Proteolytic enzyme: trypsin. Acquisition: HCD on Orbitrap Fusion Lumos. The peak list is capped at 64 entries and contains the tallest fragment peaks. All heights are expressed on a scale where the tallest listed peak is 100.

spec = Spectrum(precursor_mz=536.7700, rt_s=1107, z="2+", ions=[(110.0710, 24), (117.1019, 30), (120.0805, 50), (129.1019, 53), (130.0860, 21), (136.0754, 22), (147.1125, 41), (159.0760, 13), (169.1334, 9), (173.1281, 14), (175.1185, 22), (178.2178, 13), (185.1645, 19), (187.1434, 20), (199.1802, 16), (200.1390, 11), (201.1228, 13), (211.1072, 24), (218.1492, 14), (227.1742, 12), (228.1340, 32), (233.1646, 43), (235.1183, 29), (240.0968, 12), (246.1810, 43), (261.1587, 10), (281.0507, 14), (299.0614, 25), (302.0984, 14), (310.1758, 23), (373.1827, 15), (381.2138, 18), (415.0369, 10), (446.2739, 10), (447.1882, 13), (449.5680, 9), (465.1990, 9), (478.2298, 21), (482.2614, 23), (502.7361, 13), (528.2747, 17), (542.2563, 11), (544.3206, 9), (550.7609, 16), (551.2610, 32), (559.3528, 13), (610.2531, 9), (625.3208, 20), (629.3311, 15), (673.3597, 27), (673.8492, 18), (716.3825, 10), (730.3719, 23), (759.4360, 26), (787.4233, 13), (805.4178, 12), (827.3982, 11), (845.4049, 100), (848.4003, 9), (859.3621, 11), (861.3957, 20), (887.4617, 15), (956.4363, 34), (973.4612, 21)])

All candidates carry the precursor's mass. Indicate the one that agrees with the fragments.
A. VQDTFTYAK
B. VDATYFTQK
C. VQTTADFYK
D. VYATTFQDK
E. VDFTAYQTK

Candidate A: VQDTFTYAK.

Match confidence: 0.99
Peaks accounted for: 120.08 is immonium F | 129.10 is y1-H2O+ | 130.09 is y1-NH3+ | 136.08 is immonium Y | 147.11 is y1+ | 200.14 is a2+ | 201.12 is y2-NH3+ | 211.11 is b2-NH3+ | 218.15 is y2+ | 228.13 is b2+ | 381.21 is y3+ | 465.20 is int DTFT | 478.23 is y8-H2O++ | 482.26 is y4+ | 629.33 is y5+ | 730.37 is y6+ | 827.40 is y7-H2O+ | 845.40 is y7+ | 956.44 is y8-NH3+ | 973.46 is y8+